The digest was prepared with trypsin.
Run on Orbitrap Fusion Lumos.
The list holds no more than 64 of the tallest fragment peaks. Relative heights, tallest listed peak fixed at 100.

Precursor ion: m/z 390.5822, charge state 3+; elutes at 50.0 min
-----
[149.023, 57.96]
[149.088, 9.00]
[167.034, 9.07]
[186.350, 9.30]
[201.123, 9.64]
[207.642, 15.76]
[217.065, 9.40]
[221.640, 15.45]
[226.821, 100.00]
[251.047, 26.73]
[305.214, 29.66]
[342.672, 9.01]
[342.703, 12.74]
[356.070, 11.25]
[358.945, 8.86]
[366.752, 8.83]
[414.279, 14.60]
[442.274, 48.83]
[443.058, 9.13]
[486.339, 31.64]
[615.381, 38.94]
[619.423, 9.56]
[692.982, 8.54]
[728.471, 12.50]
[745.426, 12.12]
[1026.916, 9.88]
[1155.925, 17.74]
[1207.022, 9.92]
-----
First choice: [+304.2071]-HIEVIVR - tentative, 60%
Neutral mass: 1168.725 Da
Peak labels: [(442.274, "b1"), (615.381, "y5"), (486.339, "y4"), (305.214, "intact tag"), (221.640, "b1(2+)"), (414.279, "a1"), (342.703, "b3(2+)"), (728.471, "y6")]